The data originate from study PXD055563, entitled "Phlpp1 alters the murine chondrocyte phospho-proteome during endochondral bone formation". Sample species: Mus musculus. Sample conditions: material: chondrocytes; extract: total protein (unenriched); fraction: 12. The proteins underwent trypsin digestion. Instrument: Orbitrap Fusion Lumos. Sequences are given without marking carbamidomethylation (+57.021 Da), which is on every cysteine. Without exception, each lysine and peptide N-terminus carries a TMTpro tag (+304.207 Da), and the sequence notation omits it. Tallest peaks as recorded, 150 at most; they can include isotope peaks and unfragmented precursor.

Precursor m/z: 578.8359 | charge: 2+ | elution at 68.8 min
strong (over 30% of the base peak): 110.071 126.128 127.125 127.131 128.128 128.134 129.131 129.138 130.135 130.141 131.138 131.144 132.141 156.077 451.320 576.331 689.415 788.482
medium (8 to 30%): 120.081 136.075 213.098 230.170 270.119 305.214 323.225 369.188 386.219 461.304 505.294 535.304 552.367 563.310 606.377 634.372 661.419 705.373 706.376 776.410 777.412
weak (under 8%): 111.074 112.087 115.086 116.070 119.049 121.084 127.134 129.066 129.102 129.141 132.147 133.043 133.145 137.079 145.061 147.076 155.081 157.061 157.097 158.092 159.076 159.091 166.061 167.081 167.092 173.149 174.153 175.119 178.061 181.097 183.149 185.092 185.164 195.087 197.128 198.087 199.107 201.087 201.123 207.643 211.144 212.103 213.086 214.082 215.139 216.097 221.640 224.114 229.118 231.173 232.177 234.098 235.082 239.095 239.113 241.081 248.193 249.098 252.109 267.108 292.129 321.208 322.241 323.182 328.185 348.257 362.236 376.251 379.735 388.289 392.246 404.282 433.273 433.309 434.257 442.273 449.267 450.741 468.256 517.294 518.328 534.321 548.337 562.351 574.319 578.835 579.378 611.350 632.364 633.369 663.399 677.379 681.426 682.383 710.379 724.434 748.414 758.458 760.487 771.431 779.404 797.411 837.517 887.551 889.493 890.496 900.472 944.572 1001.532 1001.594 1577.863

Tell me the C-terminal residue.
Histidine [H].

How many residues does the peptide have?
Number of residues: 9.

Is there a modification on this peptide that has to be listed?
None.

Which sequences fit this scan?
GVDIVVGGH
Match confidence: almost certain

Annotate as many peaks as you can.
156.077 [y1], 213.098 [y2], 270.119 [y3], 369.188 [y4], 468.256 [y5], 362.236 [b1], 461.304 [b2], 576.331 [b3], 689.415 [b4], 788.482 [b5], 887.551 [b6], 944.572 [b7], 1001.594 [b8], 195.087 [y2-H2O], 252.109 [y3-H2O], 433.309 [a2], 548.337 [a3], 661.419 [a4], 760.487 [a5], 578.835 [precursor++], 129.102 [int VG-CO], 157.097 [int VG], 201.123 [int DI-CO], 229.118 [int DI], 328.185 [int VDI], 110.071 [imm. H], 305.214 [intact tag], 126.128 [reporter ion], 127.125 [reporter ion], 127.131 [reporter ion], 127.134 [reporter ion], 128.128 [reporter ion], 128.134 [reporter ion], 129.131 [reporter ion], 129.138 [reporter ion], 129.141 [reporter ion], 130.135 [reporter ion], 130.141 [reporter ion], 131.138 [reporter ion], 131.144 [reporter ion], 132.141 [reporter ion], 132.147 [reporter ion], 133.145 [reporter ion], 111.074 [imm. H M+1]

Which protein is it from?
5'-nucleotidase (Nt5e, Q61503), residues 237 to 245; it is shared, with other genes numbering 1.

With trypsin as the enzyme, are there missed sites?
Zero.

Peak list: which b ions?
b1, b2, b3, b4, b5, b6, b7 and b8.